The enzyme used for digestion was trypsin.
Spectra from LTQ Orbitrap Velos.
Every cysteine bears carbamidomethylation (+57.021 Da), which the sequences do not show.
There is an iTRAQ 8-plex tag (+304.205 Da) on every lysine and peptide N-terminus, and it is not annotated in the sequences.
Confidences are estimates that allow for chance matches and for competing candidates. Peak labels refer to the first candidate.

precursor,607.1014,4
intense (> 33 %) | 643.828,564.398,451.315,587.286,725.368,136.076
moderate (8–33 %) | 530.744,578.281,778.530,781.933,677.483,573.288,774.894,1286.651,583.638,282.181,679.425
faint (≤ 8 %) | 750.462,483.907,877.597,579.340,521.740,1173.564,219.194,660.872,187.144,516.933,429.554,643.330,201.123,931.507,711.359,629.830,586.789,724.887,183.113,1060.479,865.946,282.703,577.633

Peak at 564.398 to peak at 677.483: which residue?
They sit 113.085 apart, and that matches leucine or isoleucine (L/I) (residue mass 113.084).

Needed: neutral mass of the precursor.
Computed: 2424.376 Da. Method: (m/z − 1.00728) × 4.

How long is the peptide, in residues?
16 residues.

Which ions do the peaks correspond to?
immonium Y = 136.076 | internal SI-H2O = 183.113 | internal SI = 201.123 | y2²⁺ = 282.703 | y1 = 451.315 | b7-H2O²⁺ = 521.740 | b7²⁺ = 530.744 | y2 = 564.398 | b8-H2O²⁺ = 578.281 | b8²⁺ = 587.286 | b9²⁺ = 643.828 | y3 = 677.483 | b11²⁺ = 774.894 | y4 = 778.530 | b13-H2O²⁺ = 865.946 | y5 = 877.597 | b7 = 1060.479 | b8 = 1173.564 | b9 = 1286.651

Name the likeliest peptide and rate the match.
VHSDDDSILYVVTILK (99%)

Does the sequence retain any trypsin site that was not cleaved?
No missed cleavages.